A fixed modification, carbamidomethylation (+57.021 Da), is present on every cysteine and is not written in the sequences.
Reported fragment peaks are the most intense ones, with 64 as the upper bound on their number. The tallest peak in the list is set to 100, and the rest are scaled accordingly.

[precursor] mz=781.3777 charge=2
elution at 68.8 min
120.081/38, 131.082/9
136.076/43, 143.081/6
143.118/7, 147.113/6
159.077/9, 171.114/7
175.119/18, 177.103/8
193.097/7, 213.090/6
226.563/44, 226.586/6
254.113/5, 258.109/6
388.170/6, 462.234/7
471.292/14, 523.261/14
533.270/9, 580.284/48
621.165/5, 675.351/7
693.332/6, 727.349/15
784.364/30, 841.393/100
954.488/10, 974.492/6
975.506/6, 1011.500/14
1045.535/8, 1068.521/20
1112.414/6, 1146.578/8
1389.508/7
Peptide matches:
1) SAQETADAIAAAWEK (99%)
Mods: none
Chemical formula: C67H104N18O25
Theoretical neutral mass: 1560.7420 Da
Precursor error: -0.7 ppm
Matched intensity: 15%
Cleavages seen: 8 of 14
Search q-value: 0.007
Order taken from the database: S1-A2, Q3-E4, D7-I9, W13-E14
Assigned peaks:
147.113: y_1
462.234: y_3
533.270: y_4
675.351: y_6
974.492: y_9
1045.535: y_10
523.261: y_10++
1146.578: y_11
159.077: b_2
693.332: y_13-H2O++
131.082: a_2

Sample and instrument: The sample: material: tomb wall material. enzyme=trypsin. MS instrument: Orbitrap Exploris 480 | fragmentation: HCD.